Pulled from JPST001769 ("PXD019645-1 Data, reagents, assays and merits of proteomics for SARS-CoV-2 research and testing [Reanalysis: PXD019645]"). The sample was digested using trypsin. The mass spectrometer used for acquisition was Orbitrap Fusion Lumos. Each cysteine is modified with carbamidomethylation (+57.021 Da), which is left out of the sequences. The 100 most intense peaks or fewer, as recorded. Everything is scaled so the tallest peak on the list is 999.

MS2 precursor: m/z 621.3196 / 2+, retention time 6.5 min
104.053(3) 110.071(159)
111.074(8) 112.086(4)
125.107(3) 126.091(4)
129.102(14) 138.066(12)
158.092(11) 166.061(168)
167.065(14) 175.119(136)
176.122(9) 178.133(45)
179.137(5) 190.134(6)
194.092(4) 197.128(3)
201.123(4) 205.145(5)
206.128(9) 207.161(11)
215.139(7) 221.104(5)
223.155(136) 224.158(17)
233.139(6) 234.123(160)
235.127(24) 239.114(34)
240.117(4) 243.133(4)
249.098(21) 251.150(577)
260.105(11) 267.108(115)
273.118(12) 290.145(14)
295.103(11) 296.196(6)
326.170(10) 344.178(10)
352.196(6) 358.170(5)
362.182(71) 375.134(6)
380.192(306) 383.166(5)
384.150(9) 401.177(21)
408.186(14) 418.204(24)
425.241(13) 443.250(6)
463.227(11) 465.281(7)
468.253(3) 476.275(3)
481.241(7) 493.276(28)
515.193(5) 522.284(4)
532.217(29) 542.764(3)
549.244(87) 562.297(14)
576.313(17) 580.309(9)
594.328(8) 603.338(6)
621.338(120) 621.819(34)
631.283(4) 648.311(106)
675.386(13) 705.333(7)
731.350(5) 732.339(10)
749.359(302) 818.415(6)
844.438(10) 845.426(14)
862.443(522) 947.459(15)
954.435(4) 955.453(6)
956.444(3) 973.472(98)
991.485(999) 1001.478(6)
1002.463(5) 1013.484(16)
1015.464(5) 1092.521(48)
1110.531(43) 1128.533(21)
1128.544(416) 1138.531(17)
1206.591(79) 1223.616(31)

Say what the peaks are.
175.119: y1 +R, 290.145: y2 +D, 418.204: y3 +Q, 549.244: y4 +M, 648.311: y5 +V, 749.359: y6 +T, 862.443: y7 +L, 991.485: y8 +E, 1128.544: y9 +H, 251.150: b2 +LH, 380.192: b3 +E, 493.276: b4 +L, 594.328: b5 +T, 158.092: y1-NH3, 273.118: y2-NH3, 401.177: y3-NH3, 532.217: y4-NH3, 631.283: y5-NH3, 731.350: y6-H2O, 732.339: y6-NH3, 844.438: y7-H2O, 973.472: y8-H2O, 1110.531: y9-H2O, 233.139: b2-H2O, 362.182: b3-H2O, 576.313: b5-H2O, 675.386: b6-H2O, 223.155: a2, 352.196: a3, 465.281: a4, 197.128: internal-LT-H2O, 201.123: internal-TV, 215.139: internal-LT, 239.114: internal-HE-CO, 243.133: internal-EL, 249.098: internal-HE-H2O, 260.105: internal-MQ, 267.108: internal-HE, 375.134: internal-MQD, 443.250: internal-ELTV, 481.241: internal-HELT, 104.053: immonium M, 110.071: immonium H, 112.086: immonium R-NH3, 111.074: immonium H iso1, 176.122: y1 iso1, 224.158: a2 iso1, 240.117: internal-HE-CO iso1

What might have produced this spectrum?
1. LHELTVMQDR, high, 99%

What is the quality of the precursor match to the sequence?
That is an error of +1.0 ppm, since the calculated m/z is 621.3190.

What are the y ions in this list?
y1, y2, y3, y4, y5, y6, y7, y8 and y9.

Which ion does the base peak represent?
For m/z 991.485, the assignment is y8: the last 8 residues (ELTVMQDR), charge 1+.